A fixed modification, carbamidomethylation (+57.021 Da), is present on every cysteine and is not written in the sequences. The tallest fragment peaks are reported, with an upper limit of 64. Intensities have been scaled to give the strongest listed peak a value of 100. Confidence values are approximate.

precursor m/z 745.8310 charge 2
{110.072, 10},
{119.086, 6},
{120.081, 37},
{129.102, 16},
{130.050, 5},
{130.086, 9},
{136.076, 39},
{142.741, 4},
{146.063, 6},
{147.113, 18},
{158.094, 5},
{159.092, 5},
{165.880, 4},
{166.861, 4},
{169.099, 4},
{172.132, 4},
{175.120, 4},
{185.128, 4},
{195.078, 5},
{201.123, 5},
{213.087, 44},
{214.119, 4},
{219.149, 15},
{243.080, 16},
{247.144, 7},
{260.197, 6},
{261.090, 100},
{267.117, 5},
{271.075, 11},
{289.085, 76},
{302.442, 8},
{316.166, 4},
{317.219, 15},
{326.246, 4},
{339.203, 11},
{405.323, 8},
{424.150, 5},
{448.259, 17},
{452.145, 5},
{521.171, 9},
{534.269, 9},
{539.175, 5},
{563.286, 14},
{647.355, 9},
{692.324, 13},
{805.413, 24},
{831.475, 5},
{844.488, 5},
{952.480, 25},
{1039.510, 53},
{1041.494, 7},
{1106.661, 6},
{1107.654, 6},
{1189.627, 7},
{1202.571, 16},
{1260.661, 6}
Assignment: (ac)-DMYSFLEDMGLK
Match probability: 70%
Neutral mass: 1489.647 Da
Assigned peaks:
{110.072, 10} (?),
{119.086, 6} (?),
{120.081, 37} (F immonium),
{129.102, 16} (y(1)-H2O),
{130.050, 5} (a(1)),
{130.086, 9} (y(1)-NH3),
{136.076, 39} (Y immonium),
{142.741, 4} (?),
{146.063, 6} (?),
{147.113, 18} (y(1)),
{158.094, 5} (?),
{159.092, 5} (?),
{165.880, 4} (?),
{166.861, 4} (?),
{169.099, 4} (?),
{172.132, 4} (?),
{175.120, 4} (?),
{185.128, 4} (?),
{195.078, 5} (?),
{201.123, 5} (?),
{213.087, 44} (?),
{214.119, 4} (?),
{219.149, 15} (?),
{243.080, 16} (?),
{247.144, 7} (?),
{260.197, 6} (y(2)),
{261.090, 100} (a(2)),
{267.117, 5} (?),
{271.075, 11} (b(2)-H2O),
{289.085, 76} (b(2)),
{302.442, 8} (?),
{316.166, 4} (?),
{317.219, 15} (y(3)),
{326.246, 4} (?),
{339.203, 11} (?),
{405.323, 8} (?),
{424.150, 5} (a(3)),
{448.259, 17} (y(4)),
{452.145, 5} (b(3)),
{521.171, 9} (b(4)-H2O),
{534.269, 9} (?),
{539.175, 5} (b(4)),
{563.286, 14} (y(5)),
{647.355, 9} (?),
{692.324, 13} (y(6)),
{805.413, 24} (y(7)),
{831.475, 5} (?),
{844.488, 5} (?),
{952.480, 25} (y(8)),
{1039.510, 53} (y(9)),
{1041.494, 7} (?),
{1106.661, 6} (?),
{1107.654, 6} (?),
{1189.627, 7} (?),
{1202.571, 16} (y(10)),
{1260.661, 6} (?)

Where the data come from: Source species: Homo sapiens. Experimental condition: material: wound fluid; clinical group: fingertip amputation wound; treatment: silicone finger cap. Peptides were generated by digestion with trypsin. Note that the instrument was Q Exactive HF.